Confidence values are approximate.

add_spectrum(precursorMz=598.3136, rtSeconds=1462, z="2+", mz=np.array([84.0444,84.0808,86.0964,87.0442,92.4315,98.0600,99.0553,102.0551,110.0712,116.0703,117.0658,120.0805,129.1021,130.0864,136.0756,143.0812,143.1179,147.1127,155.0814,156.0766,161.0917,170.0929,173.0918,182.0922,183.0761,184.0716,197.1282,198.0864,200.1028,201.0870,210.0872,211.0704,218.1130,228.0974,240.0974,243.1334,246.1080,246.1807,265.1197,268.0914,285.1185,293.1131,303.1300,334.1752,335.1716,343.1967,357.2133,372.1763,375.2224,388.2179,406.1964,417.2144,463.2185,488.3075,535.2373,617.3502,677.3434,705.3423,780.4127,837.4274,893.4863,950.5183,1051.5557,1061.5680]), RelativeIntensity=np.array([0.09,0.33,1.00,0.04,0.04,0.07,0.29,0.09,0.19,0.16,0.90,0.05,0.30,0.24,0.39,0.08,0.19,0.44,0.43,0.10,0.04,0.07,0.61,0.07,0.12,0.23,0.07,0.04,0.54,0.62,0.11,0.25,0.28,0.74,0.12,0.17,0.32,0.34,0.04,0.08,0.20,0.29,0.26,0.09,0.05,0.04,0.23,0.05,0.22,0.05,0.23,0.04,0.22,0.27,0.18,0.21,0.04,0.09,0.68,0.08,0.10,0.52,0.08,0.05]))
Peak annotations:
mz,ion
84.0444,Imm-E-H2O
84.0808,Imm-K-NH3
86.0964,Imm-L/I
102.0551,Imm-E
117.0658,a(1)
129.1021,y(1)-H2O
130.0864,y(1)-NH3
136.0756,Imm-Y
147.1127,y(1)
218.1130,a(2)
228.0974,b(2)-H2O
243.1334,int EI
246.1080,b(2)
246.1807,y(2)
265.1197,int YE-CO
285.1185,b(3)-H2O
293.1131,int YE
303.1300,b(3)
334.1752,int GIY
357.2133,y(3)-H2O
372.1763,int EIE
375.2224,y(3)
406.1964,int IYE
463.2185,int GIYE
488.3075,y(4)
535.2373,int YEIE
617.3502,y(5)
780.4127,y(6)
950.5183,y(8)
1051.5557,y(9)
Proposed peptide: (cam)-STGIYEIEVK
P(correct): 85%
PTMs: carbamidomethylation on the N-terminus
Calculated mass: 1194.6132 Da
Precursor mass error: -0.5 ppm
Matched intensity: 65%
Order not fixed by the main ion series: none

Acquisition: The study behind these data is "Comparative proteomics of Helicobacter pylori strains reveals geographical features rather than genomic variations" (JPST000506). Cleavage enzyme: trypsin.